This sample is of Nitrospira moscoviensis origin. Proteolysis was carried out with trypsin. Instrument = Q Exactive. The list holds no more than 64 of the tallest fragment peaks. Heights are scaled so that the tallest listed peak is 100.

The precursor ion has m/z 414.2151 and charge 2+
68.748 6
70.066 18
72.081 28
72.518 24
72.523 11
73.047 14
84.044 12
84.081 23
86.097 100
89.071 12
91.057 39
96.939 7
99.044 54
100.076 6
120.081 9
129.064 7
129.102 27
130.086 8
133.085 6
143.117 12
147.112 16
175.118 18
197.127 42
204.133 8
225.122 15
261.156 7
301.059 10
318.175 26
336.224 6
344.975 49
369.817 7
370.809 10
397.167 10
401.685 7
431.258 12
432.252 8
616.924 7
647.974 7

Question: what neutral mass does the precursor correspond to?
Applying (m/z − 1.00728) × 2 yields 826.416 Da.

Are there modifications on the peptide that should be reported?
Yes, report cyclisation to pyroglutamate on the N-terminus.

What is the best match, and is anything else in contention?
[Gln->pyro-Glu]-QLGDLGGGK - 99%

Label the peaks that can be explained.
86.10 [imm. L/I] | 197.13 [a2] | 129.10 [y1-H2O] | 318.18 [y4] | 84.08 [imm. K-NH3] | 147.11 [y1] | 225.12 [b2] | 431.26 [y5] | 84.04 [a1] | 397.17 [b4] | 204.13 [y2] | 130.09 [y1-NH3] | 261.16 [y3]

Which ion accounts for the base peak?
The ion at m/z 86.097 is imm. L/I, corresponding to the immonium ion of leucine or isoleucine.